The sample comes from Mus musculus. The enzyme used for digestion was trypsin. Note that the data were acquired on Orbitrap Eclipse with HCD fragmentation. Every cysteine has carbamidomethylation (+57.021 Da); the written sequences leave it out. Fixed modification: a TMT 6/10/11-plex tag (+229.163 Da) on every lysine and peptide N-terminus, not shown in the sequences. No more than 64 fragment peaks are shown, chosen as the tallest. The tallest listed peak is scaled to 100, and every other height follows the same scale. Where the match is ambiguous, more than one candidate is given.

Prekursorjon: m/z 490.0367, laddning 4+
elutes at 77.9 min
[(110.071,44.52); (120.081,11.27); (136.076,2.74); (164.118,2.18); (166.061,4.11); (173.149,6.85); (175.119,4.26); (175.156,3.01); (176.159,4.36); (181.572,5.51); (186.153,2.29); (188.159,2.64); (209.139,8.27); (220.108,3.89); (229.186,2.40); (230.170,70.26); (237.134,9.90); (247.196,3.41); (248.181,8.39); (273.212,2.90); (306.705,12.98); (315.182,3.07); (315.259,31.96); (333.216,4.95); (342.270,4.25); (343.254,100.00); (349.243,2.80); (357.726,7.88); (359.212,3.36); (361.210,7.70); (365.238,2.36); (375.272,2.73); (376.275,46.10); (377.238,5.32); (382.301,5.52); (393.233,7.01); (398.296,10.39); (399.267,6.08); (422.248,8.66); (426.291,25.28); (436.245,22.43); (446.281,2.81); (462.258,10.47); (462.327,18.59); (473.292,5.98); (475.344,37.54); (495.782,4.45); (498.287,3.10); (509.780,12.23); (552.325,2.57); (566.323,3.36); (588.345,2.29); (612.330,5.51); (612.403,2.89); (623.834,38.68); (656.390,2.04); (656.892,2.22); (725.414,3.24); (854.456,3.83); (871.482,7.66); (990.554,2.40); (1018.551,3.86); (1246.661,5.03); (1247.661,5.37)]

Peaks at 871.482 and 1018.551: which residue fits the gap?
Subtraction gives 147.069, which matches the residue mass of phenylalanine (F) (147.068).

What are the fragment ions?
y1 +K	376.275
y2 +V	475.344
y3 +H	612.403
y3++	306.705
b3++ +REN	315.182
b5 +LE	871.482
b5++	436.245
b6 +F	1018.551
b6++	509.780
b7++ +I	566.323
b8 +D	1246.661
b8++	623.834
b2-NH3	498.287
b3-NH3	612.330
b4-NH3	725.414
b5-NH3	854.456
a6	990.554
imm H	110.071
imm F	120.081
intact tag	230.170
b8 13C	1247.661

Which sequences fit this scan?
RENLEFIDVHVK
Confidence in the match: 99%

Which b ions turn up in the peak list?
b3, b5, b6, b7 and b8.

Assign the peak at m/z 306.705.
The signal at m/z 306.705 is annotated y3++: the last 3 residues (HVK), charge 2+.

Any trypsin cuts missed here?
Count: 1. Location: after R1.